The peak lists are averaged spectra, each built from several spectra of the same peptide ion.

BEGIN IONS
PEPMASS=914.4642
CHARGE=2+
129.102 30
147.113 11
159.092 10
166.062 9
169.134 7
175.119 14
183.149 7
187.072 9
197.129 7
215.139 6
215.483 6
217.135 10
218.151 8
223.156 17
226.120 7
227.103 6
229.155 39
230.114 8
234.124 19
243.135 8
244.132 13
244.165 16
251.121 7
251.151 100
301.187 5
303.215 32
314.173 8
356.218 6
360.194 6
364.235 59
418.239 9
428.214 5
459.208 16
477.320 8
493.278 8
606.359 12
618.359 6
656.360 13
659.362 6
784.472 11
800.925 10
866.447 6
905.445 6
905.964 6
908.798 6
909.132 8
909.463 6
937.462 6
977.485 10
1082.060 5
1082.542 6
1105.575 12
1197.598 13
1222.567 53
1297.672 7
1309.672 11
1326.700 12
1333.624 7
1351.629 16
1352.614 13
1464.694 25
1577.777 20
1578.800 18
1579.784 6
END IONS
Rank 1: LHIIEPMGFAWDDKR (99%)
Modifications: none
Calculated monoisotopic mass: 1826.9138 Da
Explained intensity: 50%
Bonds covered: 8 of 14
Source protein: tRNA (cytidine(34)-2'-O)-methyltransferase (trmL, P0AGJ7)
Protein's organism: Escherichia coli
Order not fixed by the main ion series: L1-H2, P6-G8, F9-D12
Annotation: y1 175.119, y2 303.215, y3 418.239, y7 937.462, y10 1222.567, y12 1464.694, y13 1577.777, b2 251.151, b3 364.235, b4 477.320, b5 606.359, a2 223.156, int IE-CO 215.139, int EP 227.103, int IE 243.135, int DK 244.132, int IIE 356.218, int HIIE 493.278, W immonium 159.092, y13 13C 1578.800, y13 13C2 1579.784

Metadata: The sample was obtained from Escherichia coli. MS/MS fragmentation: HCD.